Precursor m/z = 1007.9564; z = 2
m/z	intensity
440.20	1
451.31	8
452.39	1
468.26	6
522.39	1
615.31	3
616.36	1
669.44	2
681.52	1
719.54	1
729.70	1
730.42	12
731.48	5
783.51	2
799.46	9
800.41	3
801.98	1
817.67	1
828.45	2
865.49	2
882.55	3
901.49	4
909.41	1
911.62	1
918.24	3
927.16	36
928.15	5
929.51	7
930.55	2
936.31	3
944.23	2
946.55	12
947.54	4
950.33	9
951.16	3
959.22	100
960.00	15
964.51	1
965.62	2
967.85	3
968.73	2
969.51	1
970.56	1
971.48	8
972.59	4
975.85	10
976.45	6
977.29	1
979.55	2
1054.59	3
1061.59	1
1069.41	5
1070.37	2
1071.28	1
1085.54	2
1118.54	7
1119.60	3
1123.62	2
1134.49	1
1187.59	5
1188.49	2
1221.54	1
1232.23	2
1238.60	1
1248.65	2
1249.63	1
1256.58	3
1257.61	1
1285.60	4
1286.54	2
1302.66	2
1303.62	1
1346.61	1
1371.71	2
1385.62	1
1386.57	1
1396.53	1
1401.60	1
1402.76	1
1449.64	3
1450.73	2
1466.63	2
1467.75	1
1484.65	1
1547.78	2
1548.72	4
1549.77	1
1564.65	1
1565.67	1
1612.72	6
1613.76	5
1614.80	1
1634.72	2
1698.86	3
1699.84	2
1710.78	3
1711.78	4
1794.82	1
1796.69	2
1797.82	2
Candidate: [iTRAQ8plex]-YFDS[Phospho]GDYNM[Oxidation]AK[iTRAQ8plex]
ID confidence: 0.98
Other contenders: none
Calculated mass: 2013.9005 Da
Matched intensity: 54%
Bond coverage: 6 of 10
Fragment annotation: 959.22 [parent-H3PO4²⁺]; 730.42 [b_3]; 946.55 [y_5]; 799.46 [b_4-H3PO4]; 971.48 [b_6-H3PO4]; 451.31 [y_1]; 929.51 [y_5-NH3]; 1118.54 [y_7]; 468.26 [b_1]; 1187.59 [y_8-H3PO4]; 1069.41 [b_6]; 731.48 [b_3 iso1]; 947.54 [y_5 iso1]; 1285.60 [y_8]; 972.59 [b_6-H3PO4 iso1]; 1119.60 [y_7 iso1]; 1449.64 [y_10-H3PO4]; 615.31 [b_2]; 936.31 [b_5-H2O]; 800.41 [b_4-H3PO4 iso1]; 1070.37 [b_6 iso1]; 1286.54 [y_8 iso1]; 1188.49 [y_8-H3PO4 iso1]; 930.55 [y_5-NH3 iso1]; 1450.73 [y_10-H3PO4 iso1]; 1302.66 [y_9-H3PO4]; 1466.63 [b_10-H3PO4]; 1303.62 [y_9-H3PO4 iso1]; 452.39 [y_1 iso1]; 616.36 [b_2 iso1]; 1467.75 [b_10-H3PO4 iso1]; 1134.49 [b_7-H3PO4]

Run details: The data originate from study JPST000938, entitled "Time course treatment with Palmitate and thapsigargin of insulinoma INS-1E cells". Species: Rattus rattus. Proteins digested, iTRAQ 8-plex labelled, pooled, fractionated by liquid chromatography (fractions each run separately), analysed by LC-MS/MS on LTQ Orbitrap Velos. Cleavage enzyme: trypsin. Fragment spectra were generated by CID and measured on LTQ Orbitrap Velos. The fragment scans are low resolution (about ±0.5 m/z).